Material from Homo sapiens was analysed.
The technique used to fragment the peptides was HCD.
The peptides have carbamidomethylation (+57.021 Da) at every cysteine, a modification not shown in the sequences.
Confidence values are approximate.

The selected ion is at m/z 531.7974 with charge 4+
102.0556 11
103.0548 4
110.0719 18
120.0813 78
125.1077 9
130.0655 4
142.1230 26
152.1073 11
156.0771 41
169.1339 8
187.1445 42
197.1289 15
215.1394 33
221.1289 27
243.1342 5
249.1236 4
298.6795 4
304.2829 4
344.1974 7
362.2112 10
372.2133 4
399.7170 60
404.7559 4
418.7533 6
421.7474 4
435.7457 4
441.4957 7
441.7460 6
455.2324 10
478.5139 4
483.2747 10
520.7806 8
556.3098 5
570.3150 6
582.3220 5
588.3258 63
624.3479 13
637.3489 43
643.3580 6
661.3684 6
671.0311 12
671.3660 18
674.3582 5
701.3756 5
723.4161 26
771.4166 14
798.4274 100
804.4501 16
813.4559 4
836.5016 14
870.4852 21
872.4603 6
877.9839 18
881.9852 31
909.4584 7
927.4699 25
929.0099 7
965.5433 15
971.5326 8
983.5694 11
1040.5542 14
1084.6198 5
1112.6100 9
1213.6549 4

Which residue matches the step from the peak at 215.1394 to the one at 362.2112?
A difference of 147.0718 is observed; it matches phenylalanine (F), residue mass 147.0684.

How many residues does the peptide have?
18 residues in total.

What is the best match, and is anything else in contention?
LTFPVRDGVVLEPFRLQ[+0.9840]H
Assignment confidence: 99%

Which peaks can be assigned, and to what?
798.4274 y6, 120.0813 imm. F, 588.3258 y15+++, 399.7170 y6++, 637.3489 y16+++, 187.1445 a2, 156.0771 y1, 215.1394 b2, 881.9852 y15++, 221.1289 internal TF-CO, 927.4699 y7, 110.0719 imm. H, 671.3660 y17+++ isotope, 197.1289 b2-H2O, 1040.5542 y8, 624.3479 internal PVRDGV, 671.0311 y17+++, 102.0556 imm. E, 362.2112 b3, 455.2324 y7-H2O++, 520.7806 y8++, 441.4957 y15++++, 909.4584 y7-H2O, 344.1974 b3-H2O, 643.3580 internal PFRLQ[+0.9840], 441.7460 y15++++ isotope, 570.3150 y9++, 701.3756 y5, 243.1342 internal LE, 1084.6198 b10, 249.1236 internal TF